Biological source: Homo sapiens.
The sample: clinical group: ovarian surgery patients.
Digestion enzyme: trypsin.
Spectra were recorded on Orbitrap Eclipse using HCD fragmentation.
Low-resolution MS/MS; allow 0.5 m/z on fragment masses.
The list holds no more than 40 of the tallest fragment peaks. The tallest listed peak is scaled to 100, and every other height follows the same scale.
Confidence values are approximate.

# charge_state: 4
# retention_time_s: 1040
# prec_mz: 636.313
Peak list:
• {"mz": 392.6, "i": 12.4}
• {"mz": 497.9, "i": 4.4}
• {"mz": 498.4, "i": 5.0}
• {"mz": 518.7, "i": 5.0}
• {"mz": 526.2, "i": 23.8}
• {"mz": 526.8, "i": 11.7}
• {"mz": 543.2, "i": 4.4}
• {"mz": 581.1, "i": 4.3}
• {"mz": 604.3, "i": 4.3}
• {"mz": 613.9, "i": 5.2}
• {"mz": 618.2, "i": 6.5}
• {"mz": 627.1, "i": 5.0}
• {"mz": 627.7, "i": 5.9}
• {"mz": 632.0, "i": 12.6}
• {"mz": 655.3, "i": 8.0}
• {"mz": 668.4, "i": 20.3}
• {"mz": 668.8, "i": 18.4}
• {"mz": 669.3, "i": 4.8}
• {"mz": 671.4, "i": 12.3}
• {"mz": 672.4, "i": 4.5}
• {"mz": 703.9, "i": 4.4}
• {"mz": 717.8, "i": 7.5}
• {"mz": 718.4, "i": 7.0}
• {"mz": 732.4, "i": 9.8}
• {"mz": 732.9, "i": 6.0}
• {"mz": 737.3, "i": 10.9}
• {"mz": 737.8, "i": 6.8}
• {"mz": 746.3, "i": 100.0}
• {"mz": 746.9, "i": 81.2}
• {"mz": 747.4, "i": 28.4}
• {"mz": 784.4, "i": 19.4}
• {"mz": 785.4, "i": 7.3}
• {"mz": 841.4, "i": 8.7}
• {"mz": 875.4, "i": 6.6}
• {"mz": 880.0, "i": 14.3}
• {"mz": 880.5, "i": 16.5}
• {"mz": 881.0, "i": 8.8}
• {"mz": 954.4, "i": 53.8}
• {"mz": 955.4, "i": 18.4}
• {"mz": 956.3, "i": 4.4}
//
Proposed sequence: GPRGETGPAGRP(+15.99)GEVGPP(+15.99)GP(+15.99)P(+15.99)GPAGEK (very low); else GPRGETGPAGRP(+15.99)GEVGPP(+15.99)GPP(+15.99)GP(+15.99)AGEK (very low)
Too few site-determining ions to place the modification firmly.
Precursor neutral mass: 2541.223 Da
Matched peaks (top candidate): 671.4 -> y7, 784.4 -> y8, 841.4 -> y9, 954.4 -> y10, 655.3 -> b7, 880.5 -> b10, 668.4 -> b14++, 717.8 -> b15++, 746.3 -> b16++, 880.0 -> b19++, 737.3 -> b16-H2O++ or b24+++, 632.0 -> p-H2O++++, 672.4 -> y7 13C, 785.4 -> y8 13C, 955.4 -> y10 13C